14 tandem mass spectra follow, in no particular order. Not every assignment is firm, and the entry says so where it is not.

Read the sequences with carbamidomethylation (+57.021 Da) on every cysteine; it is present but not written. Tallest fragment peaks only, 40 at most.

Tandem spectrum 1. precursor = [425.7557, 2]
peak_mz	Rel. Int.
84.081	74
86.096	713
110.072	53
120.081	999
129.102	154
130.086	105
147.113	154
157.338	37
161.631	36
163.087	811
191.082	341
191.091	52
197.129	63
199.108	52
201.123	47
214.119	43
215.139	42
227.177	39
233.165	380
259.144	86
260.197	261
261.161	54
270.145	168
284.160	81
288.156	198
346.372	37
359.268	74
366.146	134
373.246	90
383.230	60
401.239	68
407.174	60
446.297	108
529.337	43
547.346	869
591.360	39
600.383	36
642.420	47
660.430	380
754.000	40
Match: (ac)-FITSVIK via the M+1 peak
Confidence in the match: highly likely
Identified fragments:
- y1, 147.113
- y2, 260.197
- y3, 359.268
- y4, 446.297
- y5, 547.346
- y6, 660.430
- y1-H2O, 129.102
- y1-NH3, 130.086
- y4-NH3++, 215.139
- y5-H2O, 529.337
- y6-H2O, 642.420
- internal-TSV-H2O, 270.145
- internal-TSV, 288.156
- internal-ITSV, 401.239
- imm(K-NH3), 84.081
- imm(L/I), 86.096
- imm(F), 120.081

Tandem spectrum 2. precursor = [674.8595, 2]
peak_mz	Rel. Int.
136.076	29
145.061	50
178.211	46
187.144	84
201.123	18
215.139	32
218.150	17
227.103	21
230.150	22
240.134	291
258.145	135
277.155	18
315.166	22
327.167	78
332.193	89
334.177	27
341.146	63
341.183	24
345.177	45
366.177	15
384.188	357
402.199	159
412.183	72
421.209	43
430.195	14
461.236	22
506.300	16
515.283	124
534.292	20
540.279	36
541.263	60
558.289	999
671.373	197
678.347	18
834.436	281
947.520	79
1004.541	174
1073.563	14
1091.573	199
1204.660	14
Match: (ac)-TISGLYIPENAK via the M+1 peak
Confidence in the match: highly likely
Identified fragments:
- y2, 218.150
- y3, 332.193
- y4, 461.236
- y5, 558.289
- y6, 671.373
- y7, 834.436
- y8, 947.520
- y9, 1004.541
- y10, 1091.573
- y11, 1204.660
- y2-NH3, 201.123
- y3-NH3, 315.166
- y5-H2O, 540.279
- y5-NH3, 541.263
- y10-H2O, 1073.563
- internal-SG, 145.061
- internal-PE, 227.103
- internal-ISG-H2O, 240.134
- internal-ISG, 258.145
- internal-LY, 277.155
- internal-GLY, 334.177
- internal-PEN, 341.146
- internal-PENA, 412.183
- internal-SGLY, 421.209
- imm(Y), 136.076

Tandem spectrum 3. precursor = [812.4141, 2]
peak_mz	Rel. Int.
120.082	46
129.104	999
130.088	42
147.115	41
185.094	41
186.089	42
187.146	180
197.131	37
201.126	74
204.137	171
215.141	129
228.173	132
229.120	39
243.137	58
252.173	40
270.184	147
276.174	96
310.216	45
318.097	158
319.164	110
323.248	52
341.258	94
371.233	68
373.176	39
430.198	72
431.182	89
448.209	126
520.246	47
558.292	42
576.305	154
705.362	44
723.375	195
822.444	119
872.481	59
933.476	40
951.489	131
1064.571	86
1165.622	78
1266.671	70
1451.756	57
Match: not identified

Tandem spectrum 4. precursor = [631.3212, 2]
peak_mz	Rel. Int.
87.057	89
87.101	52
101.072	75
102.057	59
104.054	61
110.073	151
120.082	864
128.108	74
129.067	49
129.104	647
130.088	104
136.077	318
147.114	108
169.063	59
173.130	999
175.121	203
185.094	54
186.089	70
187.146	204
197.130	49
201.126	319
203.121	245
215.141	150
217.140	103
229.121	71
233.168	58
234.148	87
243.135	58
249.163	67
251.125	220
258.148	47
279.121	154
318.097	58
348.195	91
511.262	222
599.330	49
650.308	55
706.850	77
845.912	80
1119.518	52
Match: no confident match

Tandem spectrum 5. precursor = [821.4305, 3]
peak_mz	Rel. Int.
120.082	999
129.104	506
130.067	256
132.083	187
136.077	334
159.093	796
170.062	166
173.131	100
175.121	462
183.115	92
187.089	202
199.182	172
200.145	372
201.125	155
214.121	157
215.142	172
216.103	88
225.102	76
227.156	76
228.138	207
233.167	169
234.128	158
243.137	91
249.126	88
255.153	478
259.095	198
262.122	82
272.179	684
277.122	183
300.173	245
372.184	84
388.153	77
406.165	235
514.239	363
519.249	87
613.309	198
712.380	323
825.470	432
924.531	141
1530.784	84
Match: unknown

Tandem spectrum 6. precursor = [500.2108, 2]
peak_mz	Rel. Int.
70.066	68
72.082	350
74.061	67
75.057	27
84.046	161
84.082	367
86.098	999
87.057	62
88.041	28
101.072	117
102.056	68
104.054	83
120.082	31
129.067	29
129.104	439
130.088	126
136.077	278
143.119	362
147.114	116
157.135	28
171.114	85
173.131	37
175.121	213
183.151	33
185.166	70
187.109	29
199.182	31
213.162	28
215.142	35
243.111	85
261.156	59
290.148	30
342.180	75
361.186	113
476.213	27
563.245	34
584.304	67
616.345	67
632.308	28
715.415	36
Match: no reliable match

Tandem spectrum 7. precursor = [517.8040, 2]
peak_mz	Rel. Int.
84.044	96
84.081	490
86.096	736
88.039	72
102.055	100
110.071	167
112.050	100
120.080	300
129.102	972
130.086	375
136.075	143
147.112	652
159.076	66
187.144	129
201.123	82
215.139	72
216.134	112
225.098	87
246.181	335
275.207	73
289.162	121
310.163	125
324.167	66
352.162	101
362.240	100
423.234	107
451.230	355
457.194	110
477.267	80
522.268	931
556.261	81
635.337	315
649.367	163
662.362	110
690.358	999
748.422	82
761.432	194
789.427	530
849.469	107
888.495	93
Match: no confident match

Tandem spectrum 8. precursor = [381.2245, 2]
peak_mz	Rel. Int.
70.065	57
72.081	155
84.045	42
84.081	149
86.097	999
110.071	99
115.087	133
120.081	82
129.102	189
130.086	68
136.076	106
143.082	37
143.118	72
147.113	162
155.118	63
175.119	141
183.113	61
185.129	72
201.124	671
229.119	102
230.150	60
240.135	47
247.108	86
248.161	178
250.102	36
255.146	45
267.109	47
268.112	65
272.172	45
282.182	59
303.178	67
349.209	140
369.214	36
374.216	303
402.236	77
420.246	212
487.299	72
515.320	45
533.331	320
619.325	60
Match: N(deam)LIATTK
Confidence in the match: almost certain
Identified fragments:
- y1, 147.113
- y2, 248.161
- y3, 349.209
- y4, 420.246
- y5, 533.331
- b2, 229.119
- y1-H2O, 129.102
- y1-NH3, 130.086
- y2-H2O, 230.150
- y4-H2O, 402.236
- y5-H2O, 515.320
- a2, 201.124
- internal-IA, 185.129
- imm(K-NH3), 84.081
- imm(L/I), 86.097

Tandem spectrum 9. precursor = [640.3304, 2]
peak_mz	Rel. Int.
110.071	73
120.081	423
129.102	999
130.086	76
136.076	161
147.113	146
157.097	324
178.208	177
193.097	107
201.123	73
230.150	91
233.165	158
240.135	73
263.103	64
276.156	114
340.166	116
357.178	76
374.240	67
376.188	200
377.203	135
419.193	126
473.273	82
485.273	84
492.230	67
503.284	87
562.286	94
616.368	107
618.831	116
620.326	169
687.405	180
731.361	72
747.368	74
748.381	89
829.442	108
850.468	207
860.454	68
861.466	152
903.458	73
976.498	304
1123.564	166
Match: (ac)-LFDLQKDTKE via the M+1 peak
Confidence in the match: highly likely
Identified fragments:
- y2, 276.156
- y3, 377.203
- y4, 492.230
- y5, 620.326
- y6, 748.381
- y7, 861.466
- y8, 976.498
- y9, 1123.564
- y9++, 562.286
- y6-NH3, 731.361
- internal-DLQ, 357.178
- internal-FDL, 376.188
- internal-KDTK, 473.273
- internal-DLQK, 485.273
- imm(F), 120.081

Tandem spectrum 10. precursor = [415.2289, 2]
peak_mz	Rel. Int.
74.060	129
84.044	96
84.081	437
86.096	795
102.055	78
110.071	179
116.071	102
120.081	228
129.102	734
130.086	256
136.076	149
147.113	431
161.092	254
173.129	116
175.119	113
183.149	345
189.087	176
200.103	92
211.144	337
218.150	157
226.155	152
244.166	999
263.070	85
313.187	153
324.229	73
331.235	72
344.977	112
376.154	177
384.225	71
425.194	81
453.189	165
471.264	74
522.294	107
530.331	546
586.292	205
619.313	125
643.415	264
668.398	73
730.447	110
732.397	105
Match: PLIM(ox)DPK
Confidence in the match: almost certain
Identified fragments:
- y1, 147.113
- y2, 244.166
- y5, 619.313
- y6, 732.397
- b2, 211.144
- b3, 324.229
- b4, 471.264
- b5, 586.292
- y1-H2O, 129.102
- y1-NH3, 130.086
- y2-H2O, 226.155
- y6-CH4SO, 668.398
- b5-CH4SO, 522.294
- a2, 183.149
- internal-M(ox)D, 263.070
- internal-IM(ox)D, 376.154
- imm(K-NH3), 84.081
- imm(L/I), 86.096

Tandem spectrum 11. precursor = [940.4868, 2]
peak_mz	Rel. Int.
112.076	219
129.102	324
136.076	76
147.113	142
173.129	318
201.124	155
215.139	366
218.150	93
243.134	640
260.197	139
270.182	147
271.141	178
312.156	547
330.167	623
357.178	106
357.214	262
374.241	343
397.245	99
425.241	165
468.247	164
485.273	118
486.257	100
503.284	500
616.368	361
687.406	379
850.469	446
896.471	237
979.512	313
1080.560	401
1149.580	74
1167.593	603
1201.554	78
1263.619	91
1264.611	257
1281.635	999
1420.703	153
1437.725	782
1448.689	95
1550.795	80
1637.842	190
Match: no confident match

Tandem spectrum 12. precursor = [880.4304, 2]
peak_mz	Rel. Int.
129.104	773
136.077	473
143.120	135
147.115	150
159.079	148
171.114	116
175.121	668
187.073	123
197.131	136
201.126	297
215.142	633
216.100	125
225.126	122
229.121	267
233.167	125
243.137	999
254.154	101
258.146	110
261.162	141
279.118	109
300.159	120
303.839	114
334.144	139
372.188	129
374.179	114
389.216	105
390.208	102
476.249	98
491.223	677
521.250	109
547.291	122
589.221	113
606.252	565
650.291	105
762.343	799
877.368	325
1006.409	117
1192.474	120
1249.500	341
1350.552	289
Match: unknown

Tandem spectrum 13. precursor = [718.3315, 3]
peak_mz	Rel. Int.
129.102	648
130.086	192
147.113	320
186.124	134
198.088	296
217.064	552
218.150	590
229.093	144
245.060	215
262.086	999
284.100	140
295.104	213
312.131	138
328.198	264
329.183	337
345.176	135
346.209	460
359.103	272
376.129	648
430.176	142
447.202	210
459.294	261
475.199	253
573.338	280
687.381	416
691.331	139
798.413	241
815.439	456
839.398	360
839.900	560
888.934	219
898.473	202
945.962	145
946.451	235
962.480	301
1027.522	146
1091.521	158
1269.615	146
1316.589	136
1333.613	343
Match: M(ox)NNVSEKNQEM(ox)QNNIQAK via the M+1 peak
Confidence in the match: almost certain
Identified fragments:
- y1, 147.113
- y2, 218.150
- y3, 346.209
- y4, 459.294
- y5, 573.338
- y6, 687.381
- y7, 815.439
- y8, 962.480
- y9, 1091.521
- y11, 1333.613
- y14++, 839.398
- y15++, 888.934
- y16++, 945.962
- b2, 262.086
- b3, 376.129
- b4, 475.199
- y1-H2O, 129.102
- y1-NH3, 130.086
- y3-H2O, 328.198
- y3-NH3, 329.183
- y7-NH3, 798.413
- y8-CH4SO, 898.473
- y9-CH4SO, 1027.522
- y11-CH4SO, 1269.615
- y11-NH3, 1316.589
- b2-CH4SO, 198.088
- b2-NH3, 245.060
- b3-CH4SO, 312.131
- b3-NH3, 359.103
- a4, 447.202
- internal-NN, 229.093
- internal-SEK, 345.176
- y14++ 13C, 839.900
- y16++ 13C, 946.451

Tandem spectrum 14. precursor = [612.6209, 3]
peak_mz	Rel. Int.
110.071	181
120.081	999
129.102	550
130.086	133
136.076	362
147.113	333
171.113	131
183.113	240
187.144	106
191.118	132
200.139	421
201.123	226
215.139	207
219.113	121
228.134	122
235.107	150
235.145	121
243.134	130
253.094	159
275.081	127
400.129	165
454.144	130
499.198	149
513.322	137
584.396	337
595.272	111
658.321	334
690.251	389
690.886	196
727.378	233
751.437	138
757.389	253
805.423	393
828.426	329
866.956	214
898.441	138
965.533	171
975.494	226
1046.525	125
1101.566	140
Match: NCSVNDVAFAVYNSFK via the M+1 peak
Confidence in the match: almost certain
Identified fragments:
- y1, 147.113
- y5, 658.321
- y6, 757.389
- y7, 828.426
- y8, 975.494
- y9, 1046.525
- b2, 275.081
- b6, 690.251
- y1-H2O, 129.102
- y1-NH3, 130.086
- internal-VA, 171.113
- internal-AF-CO, 191.118
- internal-AF, 219.113
- internal-SF, 235.107
- imm(F), 120.081
- imm(Y), 136.076

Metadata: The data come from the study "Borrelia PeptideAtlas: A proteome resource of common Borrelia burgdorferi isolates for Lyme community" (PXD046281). Origin (species): Borreliella burgdorferi. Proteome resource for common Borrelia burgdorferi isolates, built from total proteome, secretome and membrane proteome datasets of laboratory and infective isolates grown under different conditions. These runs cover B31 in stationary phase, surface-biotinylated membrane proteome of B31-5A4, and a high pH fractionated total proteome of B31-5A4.